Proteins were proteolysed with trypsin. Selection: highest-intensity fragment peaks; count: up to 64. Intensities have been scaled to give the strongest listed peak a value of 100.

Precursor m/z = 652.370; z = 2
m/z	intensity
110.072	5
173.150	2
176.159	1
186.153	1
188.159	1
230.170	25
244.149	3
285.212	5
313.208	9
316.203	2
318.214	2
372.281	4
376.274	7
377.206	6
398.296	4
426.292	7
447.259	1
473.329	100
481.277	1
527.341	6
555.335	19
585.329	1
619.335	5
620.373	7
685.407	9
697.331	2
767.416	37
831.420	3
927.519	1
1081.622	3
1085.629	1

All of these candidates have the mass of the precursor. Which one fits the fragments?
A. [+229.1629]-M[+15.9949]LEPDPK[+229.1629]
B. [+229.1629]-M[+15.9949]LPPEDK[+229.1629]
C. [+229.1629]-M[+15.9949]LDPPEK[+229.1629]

A; [+229.1629]-M[+15.9949]LEPDPK[+229.1629]. Number of matched b and y ions: 7 for A, 3 for B and 3 for C.

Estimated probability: 95%
Peak identities:
m/z 376.274: y1
m/z 473.329: y2
m/z 685.407: y4
m/z 927.519: y6
m/z 377.206: b1
m/z 619.335: b3
m/z 831.420: b5
m/z 426.292: b2-CH4SO
m/z 555.335: b3-CH4SO
m/z 767.416: b5-CH4SO
m/z 620.373: prec-CH4SO++
m/z 230.170: cleaved tag